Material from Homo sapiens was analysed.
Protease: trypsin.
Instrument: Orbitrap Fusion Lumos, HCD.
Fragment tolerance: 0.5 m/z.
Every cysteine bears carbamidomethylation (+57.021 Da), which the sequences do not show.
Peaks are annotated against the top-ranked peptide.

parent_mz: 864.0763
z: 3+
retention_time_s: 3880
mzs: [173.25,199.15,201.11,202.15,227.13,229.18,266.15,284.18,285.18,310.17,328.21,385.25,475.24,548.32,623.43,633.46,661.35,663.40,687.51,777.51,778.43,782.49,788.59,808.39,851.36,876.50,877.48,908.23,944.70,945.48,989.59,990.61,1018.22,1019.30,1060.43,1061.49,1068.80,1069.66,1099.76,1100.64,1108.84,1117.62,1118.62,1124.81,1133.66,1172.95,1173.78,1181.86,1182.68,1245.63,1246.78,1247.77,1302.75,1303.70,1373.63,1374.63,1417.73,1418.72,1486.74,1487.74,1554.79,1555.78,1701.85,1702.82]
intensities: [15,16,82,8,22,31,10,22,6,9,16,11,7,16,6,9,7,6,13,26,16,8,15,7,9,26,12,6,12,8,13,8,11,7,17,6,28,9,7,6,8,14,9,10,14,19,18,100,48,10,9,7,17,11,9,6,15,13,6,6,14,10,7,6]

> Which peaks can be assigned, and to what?
284.18 = y2 +HK; 385.25 = y3 +T; 548.32 = y4 +Y; 663.40 = y5 +D; 777.51 = y6 +N; 876.50 = y7 +V; 989.59 = y8 +I; 1117.62 = y9 +Q; 1245.63 = y10 +Q; 623.43 = y10^2; 1302.75 = y11 +G; 1417.73 = y12 +D; 1554.79 = y13 +H; 1701.85 = y14 +F; 851.36 = y14^2; 944.70 = y15^2 +W; 1018.22 = y16^2 +F; 1068.80 = y17^2 +T; 1181.86 = y19^2 +PE; 229.18 = b2 +PM; 266.15 = y2-H2O; 1099.76 = y9-H2O; 201.11 = a2; 778.43 = y6 iso1; 877.48 = y7 iso1; 990.61 = y8 iso1; 1118.62 = y9 iso1; 1246.78 = y10 iso1; 1303.70 = y11 iso1; 1418.72 = y12 iso1; 1555.78 = y13 iso1; 1702.82 = y14 iso1

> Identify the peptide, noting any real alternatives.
{"PMPETFWFHDGQQIVNDYTHK": 0.90}

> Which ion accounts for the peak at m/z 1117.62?
The ion y9 accounts for m/z 1117.62: the last 9 residues (QIVNDYTHK), charge 1+.

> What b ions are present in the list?
b2.